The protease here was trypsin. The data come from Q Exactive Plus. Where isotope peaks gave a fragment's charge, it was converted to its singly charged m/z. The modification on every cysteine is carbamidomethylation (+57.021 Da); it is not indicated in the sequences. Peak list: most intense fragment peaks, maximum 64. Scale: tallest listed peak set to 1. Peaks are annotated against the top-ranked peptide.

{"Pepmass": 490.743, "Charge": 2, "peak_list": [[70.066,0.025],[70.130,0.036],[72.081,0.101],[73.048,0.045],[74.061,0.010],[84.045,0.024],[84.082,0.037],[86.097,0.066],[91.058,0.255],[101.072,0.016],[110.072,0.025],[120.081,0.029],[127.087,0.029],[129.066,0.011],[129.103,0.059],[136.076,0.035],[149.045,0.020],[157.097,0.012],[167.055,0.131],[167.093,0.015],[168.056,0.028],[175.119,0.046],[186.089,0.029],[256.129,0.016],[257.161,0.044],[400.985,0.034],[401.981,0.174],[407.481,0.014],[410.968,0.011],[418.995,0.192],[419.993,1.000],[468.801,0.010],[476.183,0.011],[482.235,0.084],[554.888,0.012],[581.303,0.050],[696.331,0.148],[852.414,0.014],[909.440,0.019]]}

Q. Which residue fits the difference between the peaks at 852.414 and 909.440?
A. A residue mass of 57.021, that of glycine (G), matches the observed gap of 57.026.

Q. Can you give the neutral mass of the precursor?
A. 979.471 Da; that is (m/z − 1.00728) times 2.

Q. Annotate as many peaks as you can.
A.
- 696.331: y6
- 72.081: immonium V
- 482.235: y4
- 581.303: y5
- 175.119: y1
- 136.076: immonium Y
- 186.089: b3
- 909.440: y9
- 101.072: a2
- 852.414: y8
- 129.066: b2

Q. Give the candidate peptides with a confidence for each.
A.
1) AGGVDVGYSR (confidence 0.99)

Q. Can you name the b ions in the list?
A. b2 and b3.

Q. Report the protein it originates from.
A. Spermidine dehydrogenase (ALP65_01369, A0A3M5EWU2), residues 390 to 399; number of other genes with the same peptide: 7.

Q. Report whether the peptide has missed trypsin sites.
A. No, none.

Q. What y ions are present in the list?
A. y1, y4, y5, y6, y8 and y9.